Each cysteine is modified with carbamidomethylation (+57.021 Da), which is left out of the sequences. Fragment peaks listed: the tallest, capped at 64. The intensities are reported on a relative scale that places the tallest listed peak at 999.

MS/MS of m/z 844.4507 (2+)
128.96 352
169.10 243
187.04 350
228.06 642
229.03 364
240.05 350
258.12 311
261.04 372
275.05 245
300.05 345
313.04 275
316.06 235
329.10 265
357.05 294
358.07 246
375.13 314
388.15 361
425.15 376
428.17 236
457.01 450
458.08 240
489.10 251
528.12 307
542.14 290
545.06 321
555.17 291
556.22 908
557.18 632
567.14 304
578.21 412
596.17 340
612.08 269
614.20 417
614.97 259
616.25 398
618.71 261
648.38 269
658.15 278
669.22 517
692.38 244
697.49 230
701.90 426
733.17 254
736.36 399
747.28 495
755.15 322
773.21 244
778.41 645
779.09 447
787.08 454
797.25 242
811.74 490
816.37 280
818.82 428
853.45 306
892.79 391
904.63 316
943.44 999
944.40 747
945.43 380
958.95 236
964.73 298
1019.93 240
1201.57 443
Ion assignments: 275.05 is y2, 388.15 is y3, 616.25 is y5, 747.28 is y6, 943.44 is y8, 375.13 is b4, 545.06 is b6, 1201.57 is b12, 648.38 is y12-18(2+), 228.06 is b3-18, 357.05 is b4-18, 614.20 is b7-18, 944.40 is y8 isotope
Call: STGELGSIPVMEVIQK (0.99)
Modifications: none | Calculated mass: 1686.8862 Da | Mass error: +0.4 ppm | Backbone bonds with an ion: 8 of 15 | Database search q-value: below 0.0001 | Measured neutral mass: 1686.887 Da | Residues the ladder does not order: S1-E4, L5-G6, S7-I8, P9-V10, Q15-K16

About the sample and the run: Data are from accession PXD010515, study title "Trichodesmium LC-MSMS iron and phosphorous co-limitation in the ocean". The analysed material came from Trichodesmium erythraeum IMS101. Experimental condition: strain: IMS101. Cleaved with trypsin. The instrument used was Orbitrap Fusion. MS2 resolution: low (0.5 m/z tolerance).